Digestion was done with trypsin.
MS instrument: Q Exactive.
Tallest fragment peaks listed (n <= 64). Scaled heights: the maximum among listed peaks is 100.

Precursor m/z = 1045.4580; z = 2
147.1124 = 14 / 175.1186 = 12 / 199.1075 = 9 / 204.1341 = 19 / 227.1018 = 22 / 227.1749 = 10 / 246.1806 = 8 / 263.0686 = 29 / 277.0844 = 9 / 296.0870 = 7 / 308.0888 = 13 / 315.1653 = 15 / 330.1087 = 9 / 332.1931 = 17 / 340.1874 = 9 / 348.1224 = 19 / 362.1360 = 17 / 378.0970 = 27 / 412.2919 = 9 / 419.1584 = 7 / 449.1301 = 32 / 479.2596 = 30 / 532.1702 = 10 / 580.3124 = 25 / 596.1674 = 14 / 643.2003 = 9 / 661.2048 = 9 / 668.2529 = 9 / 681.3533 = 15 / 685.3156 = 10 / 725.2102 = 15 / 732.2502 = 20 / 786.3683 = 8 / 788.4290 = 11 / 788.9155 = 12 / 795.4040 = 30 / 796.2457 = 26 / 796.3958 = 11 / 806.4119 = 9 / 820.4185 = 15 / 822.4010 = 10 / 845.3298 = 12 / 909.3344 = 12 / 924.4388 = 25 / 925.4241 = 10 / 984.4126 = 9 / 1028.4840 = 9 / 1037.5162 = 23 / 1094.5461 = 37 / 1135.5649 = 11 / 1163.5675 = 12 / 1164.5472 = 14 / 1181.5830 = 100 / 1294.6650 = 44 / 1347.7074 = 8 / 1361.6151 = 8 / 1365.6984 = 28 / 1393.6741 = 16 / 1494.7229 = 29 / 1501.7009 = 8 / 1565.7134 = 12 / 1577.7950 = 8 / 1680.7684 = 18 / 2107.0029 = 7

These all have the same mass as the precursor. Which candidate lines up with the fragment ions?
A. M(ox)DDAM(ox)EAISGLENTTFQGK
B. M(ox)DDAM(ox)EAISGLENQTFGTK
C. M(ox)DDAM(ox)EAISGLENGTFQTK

Candidate A. Matched b and y ions by option: 21 for A, 17 for B and 17 for C.

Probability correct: 0.99
Annotation:
1181.5830,y11
1294.6650,y12
1094.5461,y10
449.1301,b4
795.4040,y7
479.2596,y4
263.0686,b2
1494.7229,y14
1365.6984,y13
378.0970,b3
796.2457,b7
580.3124,y5
924.4388,y8
1037.5162,y9
732.2502,b7-CH4SO
348.1224,int AM(ox)E
204.1341,y2
332.1931,y3
681.3533,y6
725.2102,b6
315.1653,y3-NH3
596.1674,b5
1164.5472,y11-NH3
147.1124,y1
1163.5675,y11-H2O
845.3298,b8-CH4SO
909.3344,b8
532.1702,b5-CH4SO
277.0844,int M(ox)E
330.1087,int AM(ox)E-H2O
1347.7074,y13-H2O
419.1584,int AM(ox)EA